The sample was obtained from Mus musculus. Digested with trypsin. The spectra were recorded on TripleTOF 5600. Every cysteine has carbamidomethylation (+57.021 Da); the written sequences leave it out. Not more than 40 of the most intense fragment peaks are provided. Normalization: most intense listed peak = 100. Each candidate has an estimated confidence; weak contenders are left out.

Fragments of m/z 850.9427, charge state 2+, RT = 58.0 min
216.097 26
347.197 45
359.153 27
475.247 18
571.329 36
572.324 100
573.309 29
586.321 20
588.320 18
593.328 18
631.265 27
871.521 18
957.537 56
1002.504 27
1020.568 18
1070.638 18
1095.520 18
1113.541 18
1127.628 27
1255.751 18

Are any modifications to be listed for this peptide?
Yep: acetylation on the N-terminus.

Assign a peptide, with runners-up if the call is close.
[Acetyl]-TSQSQGIQQLLQAEK 0.99

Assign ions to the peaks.
216.097 [int SQ] | 347.197 [y3] | 359.153 [b3] | 475.247 [y4] | 588.320 [y5] | 631.265 [b6] | 957.537 [y8] | 1070.638 [y9] | 1095.520 [b10-H2O] | 1113.541 [b10] | 1127.628 [y10]

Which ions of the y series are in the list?
y3, y4, y5, y8, y9 and y10.